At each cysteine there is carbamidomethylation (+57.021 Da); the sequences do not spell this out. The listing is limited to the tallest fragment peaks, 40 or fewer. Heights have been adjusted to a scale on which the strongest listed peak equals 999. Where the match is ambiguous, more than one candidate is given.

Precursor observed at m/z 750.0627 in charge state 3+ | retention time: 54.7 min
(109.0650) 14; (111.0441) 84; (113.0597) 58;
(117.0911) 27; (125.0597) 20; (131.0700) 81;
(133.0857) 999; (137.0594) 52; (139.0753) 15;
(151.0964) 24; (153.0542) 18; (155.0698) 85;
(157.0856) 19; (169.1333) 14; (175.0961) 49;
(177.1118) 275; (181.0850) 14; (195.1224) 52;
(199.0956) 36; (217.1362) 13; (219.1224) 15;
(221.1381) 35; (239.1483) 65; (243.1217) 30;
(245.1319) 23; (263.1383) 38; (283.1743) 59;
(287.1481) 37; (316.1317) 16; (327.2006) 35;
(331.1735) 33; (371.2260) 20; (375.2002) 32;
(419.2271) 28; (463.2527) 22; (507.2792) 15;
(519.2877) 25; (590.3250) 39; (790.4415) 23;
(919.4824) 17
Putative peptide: IMLYSPVPMSPLESLASSAVR (confidence 0.90)
Mods: none
Formula: C100H166N24O30S2
Calculated monoisotopic mass: 2247.1643 Da
Share of listed intensity explained: 6%
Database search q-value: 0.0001
Organism: Arabidopsis thaliana
Precursor neutral mass: 2247.166 Da
Residues the ladder does not order: I1-M2, L3-L12, S14-L15, S17-R21
Fragment matches: 519.29 is y5, 590.33 is y6, 790.44 is y8, 919.48 is y9, 245.13 is b2, 217.14 is a2

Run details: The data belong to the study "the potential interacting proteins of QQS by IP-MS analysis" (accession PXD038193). Species sampled: Arabidopsis thaliana. The sample: material: anthers; time: flower stage 12-15; genotype: QQS overexpression (35S:QQS-Flag); extract: anti-FLAG immunoprecipitation. Cleavage enzyme: trypsin. Tandem mass spectra were obtained on LTQ by means of HCD fragmentation.